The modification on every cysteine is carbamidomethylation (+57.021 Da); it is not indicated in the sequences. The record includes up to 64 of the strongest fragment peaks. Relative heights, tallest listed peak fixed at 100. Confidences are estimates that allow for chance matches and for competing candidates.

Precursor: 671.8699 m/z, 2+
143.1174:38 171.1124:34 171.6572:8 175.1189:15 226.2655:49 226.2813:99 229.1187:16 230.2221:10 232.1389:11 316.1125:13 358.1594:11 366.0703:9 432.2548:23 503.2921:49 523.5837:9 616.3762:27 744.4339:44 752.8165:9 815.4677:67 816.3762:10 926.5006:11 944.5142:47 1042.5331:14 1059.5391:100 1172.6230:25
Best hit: GLLDEAQLASLGR
Confidence in the match: secure, 99%
Modifications: none | Chemical formula: C57H99N17O20 | Monoisotopic mass: 1341.7252 Da | Bonds covered: 10 of 12 | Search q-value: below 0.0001 | Source protein: Uncharacterized protein (CHLRE_03g179901v5, A0A2K3DXQ3) | Order taken from the database: G1-L2, S10-L11
Peak assignments:
143.1174 38 a2
171.1124 34 b2
171.6572 8 n/a
175.1189 15 y1
226.2655 49 n/a
226.2813 99 n/a
229.1187 16 LD internal
230.2221 10 n/a
232.1389 11 y2
316.1125 13 DEA internal
358.1594 11 LDE internal
366.0703 9 n/a
432.2548 23 y4
503.2921 49 y5
523.5837 9 n/a
616.3762 27 y6
744.4339 44 y7
752.8165 9 n/a
815.4677 67 y8
816.3762 10 n/a
926.5006 11 y9-18
944.5142 47 y9
1042.5331 14 n/a
1059.5391 100 y10
1172.6230 25 y11

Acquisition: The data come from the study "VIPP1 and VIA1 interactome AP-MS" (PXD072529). Species in the dataset: Synechocystis sp. PCC 6803 and Chlamydomonas reinhardtii. Experimental condition: extract: co-immunoprecipitation eluate, in-gel trypsin digest. Enzymatic digestion was performed using trypsin. Dissociation method: HCD.